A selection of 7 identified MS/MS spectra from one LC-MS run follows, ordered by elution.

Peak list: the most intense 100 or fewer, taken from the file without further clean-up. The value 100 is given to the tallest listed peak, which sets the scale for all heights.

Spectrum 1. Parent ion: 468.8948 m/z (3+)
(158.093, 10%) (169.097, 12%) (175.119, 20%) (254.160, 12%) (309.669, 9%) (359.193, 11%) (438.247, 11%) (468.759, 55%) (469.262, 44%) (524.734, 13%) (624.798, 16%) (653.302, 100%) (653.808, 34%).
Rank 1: VGSLDEADRESAR (fairly high)
Formula: C55H93N19O24 | Error: -1.1 ppm
Ion assignments:
y1	175.119
y5 2+	309.669
y9 2+	524.734
y11 2+	624.798
y12 2+	653.302
y1-NH3	158.093
y12 2+ iso1	653.808

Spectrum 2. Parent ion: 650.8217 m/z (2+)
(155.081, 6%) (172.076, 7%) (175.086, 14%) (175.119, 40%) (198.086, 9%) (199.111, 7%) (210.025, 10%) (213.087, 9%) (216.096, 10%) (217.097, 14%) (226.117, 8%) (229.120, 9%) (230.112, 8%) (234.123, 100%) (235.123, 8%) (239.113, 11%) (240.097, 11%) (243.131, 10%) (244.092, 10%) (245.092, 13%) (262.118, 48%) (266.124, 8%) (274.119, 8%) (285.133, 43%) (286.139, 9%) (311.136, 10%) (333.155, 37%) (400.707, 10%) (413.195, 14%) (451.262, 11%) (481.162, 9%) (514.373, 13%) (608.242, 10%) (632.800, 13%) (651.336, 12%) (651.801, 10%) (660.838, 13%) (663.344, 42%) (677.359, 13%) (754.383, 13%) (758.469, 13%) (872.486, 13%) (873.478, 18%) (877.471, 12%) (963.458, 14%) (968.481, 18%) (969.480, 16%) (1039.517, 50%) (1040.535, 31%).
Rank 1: NFAYQNMATIK (fairly high)
Formula: C58H89N15O17S | Error: +0.5 ppm
Ion assignments:
y6	677.359
y8	968.481
y9	1039.517
b2	262.118
b3	333.155
b2-NH3	245.092
a2	234.123
y8 iso1	969.480

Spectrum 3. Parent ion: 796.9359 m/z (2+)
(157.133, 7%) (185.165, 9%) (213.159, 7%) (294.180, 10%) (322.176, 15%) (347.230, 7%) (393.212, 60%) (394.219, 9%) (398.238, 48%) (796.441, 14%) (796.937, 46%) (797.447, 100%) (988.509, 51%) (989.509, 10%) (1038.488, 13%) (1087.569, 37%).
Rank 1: (-17.03)-QPIAIVGEDRVEGVK (fairly high)
Formula: C70H117N19O23 | Error: +0.2 ppm
Ion assignments:
y9	988.509
y10	1087.569
b3	322.176
b4	393.212
a3	294.180
prec 2+	796.937
int. IV-CO	185.165
int. IV	213.159
b4 iso1	394.219
y9 iso1	989.509

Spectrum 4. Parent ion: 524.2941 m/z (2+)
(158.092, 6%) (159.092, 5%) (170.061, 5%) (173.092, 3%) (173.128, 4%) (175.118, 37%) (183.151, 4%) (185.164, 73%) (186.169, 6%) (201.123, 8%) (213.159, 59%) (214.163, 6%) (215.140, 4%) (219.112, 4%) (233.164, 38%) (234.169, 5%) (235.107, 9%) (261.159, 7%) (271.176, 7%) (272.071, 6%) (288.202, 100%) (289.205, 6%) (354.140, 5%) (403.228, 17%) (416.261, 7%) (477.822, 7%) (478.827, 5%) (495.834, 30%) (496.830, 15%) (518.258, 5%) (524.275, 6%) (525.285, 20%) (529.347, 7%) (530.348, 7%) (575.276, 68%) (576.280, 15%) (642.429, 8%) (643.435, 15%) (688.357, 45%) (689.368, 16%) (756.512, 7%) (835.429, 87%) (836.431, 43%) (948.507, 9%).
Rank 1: VLFIGDDLR (high)
Formula: C48H78N12O14 | Error: -2.3 ppm
Ion assignments:
y1	175.118
y2	288.202
y3	403.228
y4	518.258
y5	575.276
y6	688.357
y7	835.429
y8	948.507
b2	213.159
y1-NH3	158.092
y2-NH3	271.176
a2	185.164
int. LF-CO	233.164
int. LF	261.159
a2 iso1	186.169
b2 iso1	214.163
int. LF-CO iso1	234.169
y2 iso1	289.205
y5 iso1	576.280
y7 iso1	836.431

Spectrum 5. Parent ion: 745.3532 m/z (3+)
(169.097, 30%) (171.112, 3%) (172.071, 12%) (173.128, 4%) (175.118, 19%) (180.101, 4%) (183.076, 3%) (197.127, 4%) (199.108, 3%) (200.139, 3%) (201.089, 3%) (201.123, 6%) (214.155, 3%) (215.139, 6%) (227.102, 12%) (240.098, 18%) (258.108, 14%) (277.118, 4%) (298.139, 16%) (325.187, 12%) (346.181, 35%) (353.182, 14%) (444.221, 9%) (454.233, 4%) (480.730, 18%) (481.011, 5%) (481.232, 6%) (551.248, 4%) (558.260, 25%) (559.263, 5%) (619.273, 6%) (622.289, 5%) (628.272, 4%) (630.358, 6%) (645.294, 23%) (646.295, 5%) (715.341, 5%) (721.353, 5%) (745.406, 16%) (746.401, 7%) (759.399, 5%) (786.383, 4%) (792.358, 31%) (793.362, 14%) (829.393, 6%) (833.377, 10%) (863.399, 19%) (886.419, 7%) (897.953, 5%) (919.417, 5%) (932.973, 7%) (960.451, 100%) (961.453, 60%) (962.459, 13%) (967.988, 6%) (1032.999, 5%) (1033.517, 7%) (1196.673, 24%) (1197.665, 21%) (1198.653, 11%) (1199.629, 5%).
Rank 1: EQITNFEGLNGAPAFSPDGNR (fairly high)
Formula: C96H144N28O34 | Error: -1.0 ppm
Ion assignments:
y1	175.118
y3	346.181
y5	558.260
y6	645.294
y7	792.358
y8	863.399
y9	960.451
y9 2+	480.730
b2	258.108
b8	919.417
y6-NH3	628.272
b2-H2O	240.098
b3-H2O	353.182
b4-H2O	454.233
b6-H2O	715.341
int. AP	169.097
int. GL	171.112
int. NG	172.071
int. IT-H2O	197.127
int. IT	215.139
int. FE	277.118
y9 2+ iso1	481.232
y5 iso1	559.263
y6 iso1	646.295
y7 iso1	793.362
y9 iso1	961.453
y9 iso2	962.459

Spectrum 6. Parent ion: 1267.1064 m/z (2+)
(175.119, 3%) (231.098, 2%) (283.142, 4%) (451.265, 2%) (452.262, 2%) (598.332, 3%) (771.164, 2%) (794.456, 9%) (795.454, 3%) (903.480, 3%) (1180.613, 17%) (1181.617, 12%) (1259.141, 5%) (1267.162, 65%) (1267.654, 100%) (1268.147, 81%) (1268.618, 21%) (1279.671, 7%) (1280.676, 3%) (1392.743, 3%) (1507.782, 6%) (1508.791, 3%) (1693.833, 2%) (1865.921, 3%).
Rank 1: FYTEQGNWDLVGNNTPVFYLR (fairly high)
Formula: C118H165N29O34 | Error: -3.6 ppm
Ion assignments:
y1	175.119
y3	451.265
y4	598.332
y6	794.456
y10	1180.613
y11	1279.671
y12	1392.743
y13	1507.782
a2	283.142
int. TE	231.098
y6 iso1	795.454
y10 iso1	1181.617
y11 iso1	1280.676
y13 iso1	1508.791

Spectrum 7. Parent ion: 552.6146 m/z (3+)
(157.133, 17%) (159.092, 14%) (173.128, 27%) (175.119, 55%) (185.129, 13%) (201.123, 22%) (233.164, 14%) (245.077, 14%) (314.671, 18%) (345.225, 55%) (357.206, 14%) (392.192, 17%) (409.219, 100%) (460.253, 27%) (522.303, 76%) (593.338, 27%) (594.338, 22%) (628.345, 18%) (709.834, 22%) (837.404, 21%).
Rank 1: SLIQETFDEALSFR (fairly high)
Formula: C74H114N18O25 | Error: +1.0 ppm
Ion assignments:
y1	175.119
y3	409.219
y4	522.303
y5	593.338
y7	837.404
b2	201.123
y3-NH3	392.192
a2	173.128
int. AL-CO	157.133
int. AL	185.129
int. DE	245.077
y5 iso1	594.338

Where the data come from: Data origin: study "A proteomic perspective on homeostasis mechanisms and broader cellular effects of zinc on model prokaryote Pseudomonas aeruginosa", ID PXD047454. The biological source of the sample is Pseudomonas aeruginosa PAO1. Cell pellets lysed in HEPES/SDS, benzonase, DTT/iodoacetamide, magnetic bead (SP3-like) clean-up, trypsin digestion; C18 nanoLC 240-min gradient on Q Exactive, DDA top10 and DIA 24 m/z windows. Recorded for this sample: material: cells; medium: M9 minimal medium; time: 16 h (mid-log phase). Proteins were digested with trypsin. The measurements were made on Q Exactive.